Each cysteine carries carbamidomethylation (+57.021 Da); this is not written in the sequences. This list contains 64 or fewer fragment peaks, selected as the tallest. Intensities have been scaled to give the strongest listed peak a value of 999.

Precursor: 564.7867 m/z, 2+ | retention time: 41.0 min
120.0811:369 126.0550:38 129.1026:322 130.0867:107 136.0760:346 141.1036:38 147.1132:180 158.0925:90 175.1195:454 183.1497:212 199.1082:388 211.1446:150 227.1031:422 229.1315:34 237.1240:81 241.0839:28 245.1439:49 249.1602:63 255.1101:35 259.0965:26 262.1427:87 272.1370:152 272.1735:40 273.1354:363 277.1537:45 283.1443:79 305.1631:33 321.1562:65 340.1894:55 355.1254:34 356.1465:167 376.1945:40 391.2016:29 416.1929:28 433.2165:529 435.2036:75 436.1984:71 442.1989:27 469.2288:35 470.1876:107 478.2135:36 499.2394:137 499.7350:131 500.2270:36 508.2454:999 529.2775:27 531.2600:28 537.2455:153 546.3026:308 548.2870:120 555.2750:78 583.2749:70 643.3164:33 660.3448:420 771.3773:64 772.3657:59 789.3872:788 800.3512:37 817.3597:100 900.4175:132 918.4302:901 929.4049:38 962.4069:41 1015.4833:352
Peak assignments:
ion	m/z
y1 +R	175.12
y3 +NS	376.19
y4 +G	433.22
y5 +I	546.30
y6 +N	660.34
y7 +E	789.39
y8 +E	918.43
y9 +P	1015.48
y9(2+)	508.25
b2 +LP	211.14
b3 +E	340.19
b4 +E	469.23
b5 +N	583.27
y1-NH3	158.09
y4-NH3	416.19
y5-NH3	529.28
y6-NH3	643.32
y7-H2O	771.38
y7-NH3	772.37
y8-H2O	900.42
y9-H2O(2+)	499.24
y9-NH3(2+)	499.74
a2	183.15
a5	555.28
int PE-CO	199.11
int PE	227.10
int PEE	356.15
int PEEN	470.19
Suggested sequence: LPEENIGNSR
Confidence: confident, 99%
Also possible: none found
Elemental formula: C46H77N15O18
Calculated monoisotopic mass: 1127.5571 Da
Error: +1.5 ppm
Explained intensity: 68%
Bond coverage: 8 of 9
Protein: Fatty acid synthase (A0A8R2R2F9)
Organism: Bombyx mori
Observed mass: 1127.559 Da
Stretches of unproven order: N8-S9

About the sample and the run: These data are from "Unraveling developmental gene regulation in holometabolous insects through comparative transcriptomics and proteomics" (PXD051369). Sample: Bombyx mori. Recorded for this sample: material: whole animal; time: pupa, day 3 post-pupation; stage: pupa. Digestion enzyme: trypsin. The instrument in this experiment was Orbitrap Exploris 480; ions were fragmented by HCD.